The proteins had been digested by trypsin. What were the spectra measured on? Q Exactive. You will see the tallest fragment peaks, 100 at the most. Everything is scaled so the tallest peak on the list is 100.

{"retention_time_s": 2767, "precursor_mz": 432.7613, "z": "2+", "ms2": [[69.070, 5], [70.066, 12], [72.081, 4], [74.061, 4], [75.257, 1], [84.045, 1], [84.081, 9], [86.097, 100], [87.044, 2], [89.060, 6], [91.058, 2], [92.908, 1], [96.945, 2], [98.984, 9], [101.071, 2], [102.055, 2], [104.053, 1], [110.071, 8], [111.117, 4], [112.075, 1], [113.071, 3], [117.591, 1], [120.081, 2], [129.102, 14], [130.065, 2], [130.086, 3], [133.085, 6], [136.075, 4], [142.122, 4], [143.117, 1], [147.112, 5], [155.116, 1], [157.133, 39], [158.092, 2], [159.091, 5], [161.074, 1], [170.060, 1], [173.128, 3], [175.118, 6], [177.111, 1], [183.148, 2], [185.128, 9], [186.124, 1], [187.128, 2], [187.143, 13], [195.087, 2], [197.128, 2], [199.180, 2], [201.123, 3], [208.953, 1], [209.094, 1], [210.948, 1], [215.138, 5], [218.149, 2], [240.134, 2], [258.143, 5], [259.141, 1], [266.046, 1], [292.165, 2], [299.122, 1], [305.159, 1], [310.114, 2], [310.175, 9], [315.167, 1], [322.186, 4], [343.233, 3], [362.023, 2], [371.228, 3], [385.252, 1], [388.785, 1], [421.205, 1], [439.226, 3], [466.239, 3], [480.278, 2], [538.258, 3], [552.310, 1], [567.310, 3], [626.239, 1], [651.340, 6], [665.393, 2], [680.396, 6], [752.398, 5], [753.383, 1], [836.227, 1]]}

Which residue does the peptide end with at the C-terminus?
K, that is, lysine.

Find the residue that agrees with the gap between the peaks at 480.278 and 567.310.
They sit 87.032 apart, and that matches serine (S) (residue mass 87.032).

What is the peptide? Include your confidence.
* AILSGLYK | 0.98

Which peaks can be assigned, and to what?
- 147.112: y1
- 310.175: y2
- 480.278: y4
- 567.310: y5
- 680.396: y6
- 185.128: b2
- 129.102: y1-H2O
- 130.086: y1-NH3
- 292.165: y2-H2O
- 157.133: a2
- 173.128: int. LS-CO
- 201.123: int. LS
- 240.134: int. LSG-H2O
- 258.143: int. LSG
- 371.228: int. ILSG
- 421.205: int. SGLY
- 84.081: imm. K-NH3
- 86.097: imm. L/I
- 136.075: imm. Y

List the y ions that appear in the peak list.
y1, y2, y4, y5 and y6.

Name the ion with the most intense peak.
mz=86.097; ion=imm. L/I; description=the immonium ion of leucine or isoleucine